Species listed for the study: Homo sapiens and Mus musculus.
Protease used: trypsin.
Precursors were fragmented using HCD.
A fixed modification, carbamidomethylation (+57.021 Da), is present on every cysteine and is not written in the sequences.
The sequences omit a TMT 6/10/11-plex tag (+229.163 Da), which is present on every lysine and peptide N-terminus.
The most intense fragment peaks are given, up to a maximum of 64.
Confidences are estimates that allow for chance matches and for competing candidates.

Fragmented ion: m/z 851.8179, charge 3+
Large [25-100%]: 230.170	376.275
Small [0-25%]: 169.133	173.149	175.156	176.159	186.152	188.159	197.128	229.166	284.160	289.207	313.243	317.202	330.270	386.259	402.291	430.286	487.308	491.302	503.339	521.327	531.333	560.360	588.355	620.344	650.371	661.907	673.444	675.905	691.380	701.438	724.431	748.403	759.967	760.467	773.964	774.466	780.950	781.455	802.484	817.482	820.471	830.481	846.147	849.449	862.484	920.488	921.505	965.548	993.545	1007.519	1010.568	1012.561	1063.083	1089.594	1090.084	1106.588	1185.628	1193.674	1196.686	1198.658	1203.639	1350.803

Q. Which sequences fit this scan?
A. SLTGIEYKPVSATGAEDK
Confidence: very strong

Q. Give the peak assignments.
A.
376.275,y1
491.302,y2
620.344,y3
691.380,y4
748.403,y5
849.449,y6
920.488,y7
1007.519,y8
1106.588,y9
1203.639,y10
780.950,y11++
862.484,y12++
317.202,b1
430.286,b2
531.333,b3
588.355,b4
701.438,b5
830.481,b6
993.545,b7
1350.803,b8
675.905,b8++
724.431,b9++
773.964,b10++
817.482,b11++
1089.594,b17++
1185.628,y10-H2O
289.207,a1
402.291,a2
503.339,a3
560.360,a4
673.444,a5
802.484,a6
965.548,a7
846.147,parent-NH3+++
169.133,internal PV-CO
197.128,internal PV
284.160,internal PVS
521.327,internal YK
650.371,internal EYK
230.170,whole tag
774.466,b10++ isotope
781.455,y11++ isotope